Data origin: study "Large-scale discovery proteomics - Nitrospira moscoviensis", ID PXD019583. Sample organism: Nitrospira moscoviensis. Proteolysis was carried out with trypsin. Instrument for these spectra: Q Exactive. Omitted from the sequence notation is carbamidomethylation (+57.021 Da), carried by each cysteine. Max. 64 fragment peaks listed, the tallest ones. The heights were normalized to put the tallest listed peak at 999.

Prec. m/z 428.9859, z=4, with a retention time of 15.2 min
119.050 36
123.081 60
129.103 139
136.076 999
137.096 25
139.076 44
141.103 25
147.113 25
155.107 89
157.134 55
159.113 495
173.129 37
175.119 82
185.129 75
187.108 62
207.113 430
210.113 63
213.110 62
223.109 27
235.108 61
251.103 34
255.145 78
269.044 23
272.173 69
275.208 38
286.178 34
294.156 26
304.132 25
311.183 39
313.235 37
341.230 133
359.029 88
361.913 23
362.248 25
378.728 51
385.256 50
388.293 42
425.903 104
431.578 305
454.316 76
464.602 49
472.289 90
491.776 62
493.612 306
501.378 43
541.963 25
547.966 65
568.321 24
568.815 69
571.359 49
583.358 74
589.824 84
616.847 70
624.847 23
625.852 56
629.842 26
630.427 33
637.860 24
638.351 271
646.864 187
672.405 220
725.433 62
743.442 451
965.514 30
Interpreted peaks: Y immonium (136.076), internal SV-CO (159.113), a2 (207.113), y13^3 (493.612), y11^3 (431.578), y11-NH3^2 (638.351), y11^2 (646.864), y10-NH3^2 (589.824), y1 (175.119), y2-NH3 (255.145), y2 (272.173), y14^3 (547.966), y8^2 (491.776), internal SV (187.108), b2 (235.108), y6^2 (378.728), y3 (385.256), y12^3 (464.602), internal PGR (311.183), internal YS (251.103), y8-NH3 (965.514), internal YS-CO (223.109), b3-H2O (304.132), y11-H2O^2 (637.860)
Assignment: AYSVPGRPENTRLPR
Assignment confidence: 0.99
Also possible: none close
Chemical formula: C74H121N25O22
Error: +1.6 ppm
Backbone bonds with an ion: 9 of 14
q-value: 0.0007
Source protein: Putative Vitamin B12 transporter BtuB (NITMOv2_1830, A0A0K2GBC1)
Protein positions: 565-579
Measured neutral mass: 1711.914 Da
Residues the ladder does not order: P5-R7, P8-E9, N10-R12